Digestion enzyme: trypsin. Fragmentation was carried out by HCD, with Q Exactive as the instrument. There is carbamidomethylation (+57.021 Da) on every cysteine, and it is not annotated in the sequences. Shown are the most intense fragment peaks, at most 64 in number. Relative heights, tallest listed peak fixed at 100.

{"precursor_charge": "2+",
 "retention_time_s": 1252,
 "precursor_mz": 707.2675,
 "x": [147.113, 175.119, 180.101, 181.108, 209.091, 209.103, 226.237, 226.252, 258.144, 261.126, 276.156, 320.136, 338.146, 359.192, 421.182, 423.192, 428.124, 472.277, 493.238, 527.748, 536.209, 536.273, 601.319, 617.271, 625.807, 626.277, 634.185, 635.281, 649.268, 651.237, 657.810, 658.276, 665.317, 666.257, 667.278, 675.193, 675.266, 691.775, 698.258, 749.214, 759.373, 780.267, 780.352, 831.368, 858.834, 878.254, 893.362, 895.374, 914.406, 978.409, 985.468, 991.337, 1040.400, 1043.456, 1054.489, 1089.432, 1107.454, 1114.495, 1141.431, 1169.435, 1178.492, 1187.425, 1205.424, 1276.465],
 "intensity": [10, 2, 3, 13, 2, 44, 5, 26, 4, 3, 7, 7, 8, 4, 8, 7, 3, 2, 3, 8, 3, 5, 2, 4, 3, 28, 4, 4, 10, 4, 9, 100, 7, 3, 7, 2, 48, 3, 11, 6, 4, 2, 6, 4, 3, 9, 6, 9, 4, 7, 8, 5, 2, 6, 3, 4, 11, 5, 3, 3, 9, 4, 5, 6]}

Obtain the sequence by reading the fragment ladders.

The precursor ion (m/z 707.2675, charge 2+) has a neutral mass of 1412.520 Da.

y series, read from the C-terminus, beginning at water plus a proton (19.018):
y1 147.113: +128.095 = K
y2 276.156: +129.043 = E
y3 423.192: +147.036 = M(+15.99)
y4 536.273: +113.081 = L/I
y5 665.317: +129.044 = E
y6 780.352: +115.035 = D
y7 895.374: +115.022 = D
y(n) 1205.424: +310.050 = a gap, left open
y(n) 1276.465: +71.041 = A
From: last y ion; to: whole peptide (MH+); difference: 137.06 = H

Take a proton (1.007) as the start and read the b series from the N-terminus:
b2 209.103: +208.096 = maybe A + H; order not shown
b3 338.146: +129.043 = E
b(n) 634.185: +296.039 = a gap, left open
b(n) 749.214: +115.029 = D
b(n) 878.254: +129.040 = E
b(n) 991.337: +113.083 = L/I
Interval from the last b ion to the full peptide (MH+ less H2O): 404.18 = a gap, left open

b 338.146 plus y 895.374 differs from the neutral mass plus two protons by 181.02 = T(+79.97)

Match = HAET[Phospho]DDELM[Oxidation]EK, mass (calc.) = 1412.517 Da. Telling L from I takes more than these masses.

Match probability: 0.99
Marked peaks: 147.113 is y1+ +K | 276.156 is y2+ +E | 423.192 is y3+ +M[Oxidation] | 536.273 is y4+ +L | 665.317 is y5+ +E | 780.352 is y6+ +D | 895.374 is y7+ +D | 1205.424 is y9+ +ET[Phospho] | 1276.465 is y10+ +A | 209.103 is b2+ +HA | 338.146 is b3+ +E | 634.185 is b5+ +T[Phospho]D | 749.214 is b6+ +D | 878.254 is b7+ +E | 991.337 is b8+ +L | 258.144 is y2-H2O+ | 359.192 is y3-CH4SO+ | 472.277 is y4-CH4SO+ | 601.319 is y5-CH4SO+ | 831.368 is y7-CH4SO+ | 978.409 is y8-H3PO4+ | 1107.454 is y9-H3PO4+ | 1141.431 is y9-CH4SO+ | 1187.425 is y9-H2O+ | 1178.492 is y10-H3PO4+ | 320.136 is b3-H2O+ | 421.182 is b4-H3PO4+ | 536.209 is b5-H3PO4+ | 651.237 is b6-H3PO4+ | 893.362 is b8-H3PO4+ | 1040.400 is b9-H3PO4+ | 1169.435 is b10-H3PO4+ | 181.108 is a2+ | 658.276 is parent-H3PO4++ | 675.266 is parent-CH4SO++ | 698.258 is parent-H2O++ | 261.126 is int(LM[Oxidation])